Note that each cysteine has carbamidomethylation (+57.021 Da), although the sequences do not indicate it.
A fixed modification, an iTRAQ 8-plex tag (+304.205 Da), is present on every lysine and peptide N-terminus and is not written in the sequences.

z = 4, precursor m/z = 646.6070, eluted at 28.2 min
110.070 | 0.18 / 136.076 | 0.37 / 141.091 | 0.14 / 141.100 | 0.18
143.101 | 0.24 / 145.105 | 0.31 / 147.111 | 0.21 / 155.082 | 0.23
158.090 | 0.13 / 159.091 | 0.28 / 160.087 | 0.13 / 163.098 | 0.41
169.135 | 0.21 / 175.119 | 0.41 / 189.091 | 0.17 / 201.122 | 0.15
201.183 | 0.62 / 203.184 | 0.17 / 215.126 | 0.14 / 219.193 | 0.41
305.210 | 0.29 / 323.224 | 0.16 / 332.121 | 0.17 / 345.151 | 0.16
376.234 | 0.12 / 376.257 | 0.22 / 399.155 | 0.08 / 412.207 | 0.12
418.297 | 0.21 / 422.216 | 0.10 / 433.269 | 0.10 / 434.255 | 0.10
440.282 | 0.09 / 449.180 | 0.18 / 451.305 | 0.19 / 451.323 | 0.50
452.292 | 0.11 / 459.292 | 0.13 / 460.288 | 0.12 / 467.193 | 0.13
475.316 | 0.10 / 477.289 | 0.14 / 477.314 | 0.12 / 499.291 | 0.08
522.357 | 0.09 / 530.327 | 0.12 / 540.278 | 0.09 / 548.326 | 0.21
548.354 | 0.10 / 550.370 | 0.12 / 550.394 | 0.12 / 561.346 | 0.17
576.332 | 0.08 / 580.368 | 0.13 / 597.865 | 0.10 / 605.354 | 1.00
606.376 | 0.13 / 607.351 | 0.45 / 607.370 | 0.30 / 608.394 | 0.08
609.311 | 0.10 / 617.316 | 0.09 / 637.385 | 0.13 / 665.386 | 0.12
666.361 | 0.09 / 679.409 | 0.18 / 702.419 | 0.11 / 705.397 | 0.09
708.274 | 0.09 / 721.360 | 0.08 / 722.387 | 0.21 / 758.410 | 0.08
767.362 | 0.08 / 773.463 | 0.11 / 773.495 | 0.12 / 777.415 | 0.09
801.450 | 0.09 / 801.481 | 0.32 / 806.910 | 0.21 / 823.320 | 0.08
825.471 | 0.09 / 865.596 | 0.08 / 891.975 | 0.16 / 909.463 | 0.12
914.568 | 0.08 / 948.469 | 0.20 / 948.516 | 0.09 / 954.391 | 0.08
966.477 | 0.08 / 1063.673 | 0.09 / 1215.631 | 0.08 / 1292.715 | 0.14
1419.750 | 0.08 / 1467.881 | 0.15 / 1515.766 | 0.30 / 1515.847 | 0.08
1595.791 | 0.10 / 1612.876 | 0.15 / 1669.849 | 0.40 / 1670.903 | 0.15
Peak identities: [(136.08, "immonium Y"), (158.09, "y1-NH3"), (159.09, "immonium W"), (175.12, "y1"), (305.21, "intact tag"), (459.29, "b2-H2O"), (477.29, "b2"), (530.33, "b3-H2O"), (548.33, "b3"), (605.35, "b4"), (607.35, "y5"), (702.42, "b5"), (722.39, "y6"), (801.48, "b6"), (806.91, "y13^2"), (891.98, "y15^2"), (914.57, "b7"), (948.47, "y8"), (1215.63, "y10-NH3"), (1515.77, "y12"), (1595.79, "y13-NH3"), (1669.85, "y14")]
Rank 1: ATAGPVLGPPWQRPEN(deam)GYIVR
Probability: 0.99
Mods: deamidation on N16 | Matched intensity: 33% | Precursor neutral mass: 2582.399 Da | Residues the ladder does not order: A1-T2, P10-R13, P14-E15, G17-V20

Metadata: Organism: Arachis hypogaea. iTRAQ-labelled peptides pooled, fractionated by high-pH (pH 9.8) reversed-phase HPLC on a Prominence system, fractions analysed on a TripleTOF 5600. Conditions of this sample: run type: fraction series; material: shell; extract: high-pH reversed-phase peptide fraction; itraq channels: mixed treatment conditions. Enzymatic digestion was performed using trypsin. Run on TripleTOF 5600.